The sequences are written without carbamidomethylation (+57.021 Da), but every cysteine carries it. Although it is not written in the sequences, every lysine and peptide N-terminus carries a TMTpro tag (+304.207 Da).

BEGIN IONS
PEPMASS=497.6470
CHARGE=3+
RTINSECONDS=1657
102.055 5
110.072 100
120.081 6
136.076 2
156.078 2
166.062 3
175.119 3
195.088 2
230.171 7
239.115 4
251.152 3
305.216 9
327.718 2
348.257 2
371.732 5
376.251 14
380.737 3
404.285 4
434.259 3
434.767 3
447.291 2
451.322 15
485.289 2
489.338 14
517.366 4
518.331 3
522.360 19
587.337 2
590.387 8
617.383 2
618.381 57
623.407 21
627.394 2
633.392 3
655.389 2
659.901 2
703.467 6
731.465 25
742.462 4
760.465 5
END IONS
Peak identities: imm E (102.06) | imm H (110.07) | internal HT (239.12) | internal IH (251.15) | cleaved tag (305.22) | a1 (348.26) | y4-H2O++ (371.73) | b1 (376.25) | y4++ (380.74) | b5++ (434.77) | y1 (451.32) | b6++ (485.29) | b2 (489.34) | y2 (522.36) | a3 (590.39) | b3 (618.38) | y3 (623.41) | a4 (703.47) | b4 (731.47) | y4-H2O (742.46) | y4 (760.47)
Leading candidate: ALEIHTAK
Estimated probability: 0.85
Other possibilities: ALELHTAK (prob. 0.15)
Molecular formula: C55[13C]14H117N13[15N]4O18; Precursor mass error: +5.2 ppm; Backbone bonds with an ion: 7 of 7; Order not fixed by the main ion series: none

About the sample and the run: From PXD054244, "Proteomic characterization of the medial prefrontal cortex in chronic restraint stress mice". Sample origin: Mus musculus. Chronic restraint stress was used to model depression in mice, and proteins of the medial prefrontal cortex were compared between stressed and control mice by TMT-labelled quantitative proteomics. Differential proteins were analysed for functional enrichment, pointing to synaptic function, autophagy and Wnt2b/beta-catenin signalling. Cleavage enzyme: trypsin. The spectra were recorded on Orbitrap Fusion Lumos.